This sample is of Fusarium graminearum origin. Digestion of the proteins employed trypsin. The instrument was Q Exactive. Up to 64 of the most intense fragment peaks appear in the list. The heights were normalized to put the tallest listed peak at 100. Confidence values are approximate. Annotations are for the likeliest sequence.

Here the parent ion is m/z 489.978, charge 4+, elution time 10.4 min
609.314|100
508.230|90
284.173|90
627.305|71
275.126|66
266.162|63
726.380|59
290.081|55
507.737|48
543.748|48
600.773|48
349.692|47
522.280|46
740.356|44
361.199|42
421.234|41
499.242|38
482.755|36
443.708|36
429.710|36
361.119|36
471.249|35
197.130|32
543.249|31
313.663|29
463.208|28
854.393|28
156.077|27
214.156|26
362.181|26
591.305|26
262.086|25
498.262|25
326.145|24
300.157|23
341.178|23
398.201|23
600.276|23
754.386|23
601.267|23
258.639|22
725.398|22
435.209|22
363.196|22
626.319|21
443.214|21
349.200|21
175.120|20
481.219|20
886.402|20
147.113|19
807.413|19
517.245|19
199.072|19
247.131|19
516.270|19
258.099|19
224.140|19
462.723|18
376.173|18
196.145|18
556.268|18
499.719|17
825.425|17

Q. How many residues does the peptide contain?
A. Its length is 16 residues.

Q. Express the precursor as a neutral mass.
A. It is 1955.883 Da, since (m/z − 1.00728) × 4 gives that value.

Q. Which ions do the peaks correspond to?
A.
609.314	y5
508.230	b8-NH3++
284.173	y2
627.305	b5-NH3
275.126	internal-HH
266.162	y2-H2O
726.380	b6-NH3
290.081	internal-C(+57.02)E
507.737	b8-H2O++
543.748	b9-NH3++
600.773	b10-NH3++
522.280	y4
740.356	y6
361.199	b3-H2O
421.234	y3
499.242	b4-NH3
443.708	b7-NH3++
361.119	internal-C(+57.02)EA
543.249	b9-H2O++
313.663	b5-H2O++
463.208	internal-STHH
854.393	y7
214.156	a2
362.181	b3-NH3
591.305	y5-H2O
262.086	internal-C(+57.02)E-CO
498.262	b4-H2O
326.145	internal-STH
600.276	b10-H2O++
258.639	b4++
363.196	b6-H2O++
626.319	b5-H2O
443.214	b7-H2O++
481.219	y12+++
886.402	b7-NH3
147.113	y1
247.131	internal-HH-CO
516.270	b4
224.140	b2-H2O
376.173	internal-THH

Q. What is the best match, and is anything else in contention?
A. QLHHQVC(+57.02)EANMSTHHK
Estimated confidence: very strong, 99%
Could also be: none

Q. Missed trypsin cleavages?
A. Missed sites: 0.